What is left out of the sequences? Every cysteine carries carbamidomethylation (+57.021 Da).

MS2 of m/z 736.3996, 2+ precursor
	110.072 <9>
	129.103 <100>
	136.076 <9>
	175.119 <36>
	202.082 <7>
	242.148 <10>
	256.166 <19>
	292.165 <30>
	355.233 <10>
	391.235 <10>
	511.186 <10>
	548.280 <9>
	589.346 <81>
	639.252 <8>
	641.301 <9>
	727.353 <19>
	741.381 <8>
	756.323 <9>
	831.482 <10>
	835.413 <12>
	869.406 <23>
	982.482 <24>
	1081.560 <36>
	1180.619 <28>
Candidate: YKVVIIDEAHER 99%
Mods: none; Formula: C66H106N18O20; Monoisotopic mass: 1470.7831 Da; Precursor error: +1.1 ppm; Explained intensity: 44%; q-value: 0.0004; Neutral mass: 1470.785 Da
Annotation:
175.119	y1
641.301	y5
756.323	y6
869.406	y7
982.482	y8
1081.560	y9
1180.619	y10
292.165	b2
391.235	b3
831.482	b7
110.072	immonium H
136.076	immonium Y

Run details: The sample was taken from Homo sapiens. Experimental condition: strain: 5-8F nasopharyngeal carcinoma cell line; material: cell lysate; health: nasopharyngeal carcinoma; extract: anti-EphA2 co-immunoprecipitate, SDS-PAGE in-gel tryptic digest. Peptides were generated by digestion with trypsin. Acquisition details: instrument Q Exactive, fragmentation HCD.